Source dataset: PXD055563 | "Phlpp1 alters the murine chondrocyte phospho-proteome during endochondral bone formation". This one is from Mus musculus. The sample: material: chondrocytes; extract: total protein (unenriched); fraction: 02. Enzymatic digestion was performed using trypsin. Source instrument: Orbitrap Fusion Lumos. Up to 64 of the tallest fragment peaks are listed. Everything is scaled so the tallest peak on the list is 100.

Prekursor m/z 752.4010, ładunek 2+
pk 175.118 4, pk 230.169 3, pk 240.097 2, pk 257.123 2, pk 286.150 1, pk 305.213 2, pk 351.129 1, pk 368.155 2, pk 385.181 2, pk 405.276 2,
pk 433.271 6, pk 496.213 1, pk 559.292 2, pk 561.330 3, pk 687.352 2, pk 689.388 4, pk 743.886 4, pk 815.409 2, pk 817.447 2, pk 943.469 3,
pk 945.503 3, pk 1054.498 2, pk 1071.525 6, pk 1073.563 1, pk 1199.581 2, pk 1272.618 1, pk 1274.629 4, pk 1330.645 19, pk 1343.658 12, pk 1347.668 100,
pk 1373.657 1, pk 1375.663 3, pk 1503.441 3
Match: [+304.2071]-QQQQQQQQR
How sure: high, 99%
Modified residues: a TMTpro tag on the N-terminus | Theoretical neutral mass: 1502.7874 Da | Precursor mass error: +0.0 ppm | Intensity explained: 24% | Cleavages seen: 7 of 8 | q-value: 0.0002 | Observed mass: 1502.787 Da | Order taken from the database: none
Labelled peaks:
175.118  y1
286.150  y2-NH3
305.213  tag ion
385.181  internal QQQ
405.276  a1
433.271  b1
559.292  y4
561.330  b2
687.352  y5
689.388  b3
743.886  parent-NH3²⁺
815.409  y6
817.447  b4
943.469  y7
945.503  b5
1054.498  y8-NH3
1071.525  y8
1073.563  b6